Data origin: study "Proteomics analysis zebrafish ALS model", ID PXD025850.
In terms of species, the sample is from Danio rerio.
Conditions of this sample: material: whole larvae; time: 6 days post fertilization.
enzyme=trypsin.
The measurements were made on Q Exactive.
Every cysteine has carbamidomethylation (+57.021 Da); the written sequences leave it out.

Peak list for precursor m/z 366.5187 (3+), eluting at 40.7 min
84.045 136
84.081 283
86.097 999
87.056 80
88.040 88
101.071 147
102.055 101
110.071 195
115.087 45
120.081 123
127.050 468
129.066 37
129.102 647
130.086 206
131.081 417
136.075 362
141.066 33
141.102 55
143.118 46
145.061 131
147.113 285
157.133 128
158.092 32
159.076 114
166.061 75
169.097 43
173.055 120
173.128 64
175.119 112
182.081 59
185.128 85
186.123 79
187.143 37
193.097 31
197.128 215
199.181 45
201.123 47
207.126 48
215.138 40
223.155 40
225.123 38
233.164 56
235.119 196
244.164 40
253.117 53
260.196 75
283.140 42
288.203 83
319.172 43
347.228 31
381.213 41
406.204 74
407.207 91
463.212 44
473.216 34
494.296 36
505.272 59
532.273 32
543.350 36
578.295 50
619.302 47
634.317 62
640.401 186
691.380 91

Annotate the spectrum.
y1 147.11, y3 347.23, y5 578.30, y6 691.38, b2 173.06, y1-H2O 129.10, y1-NH3 130.09, a2 145.06, K-NH3 immonium 84.08, L/I immonium 86.10, D immonium 88.04, H immonium 110.07

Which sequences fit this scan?
#1 GDPHIACTVK - very strong, 99%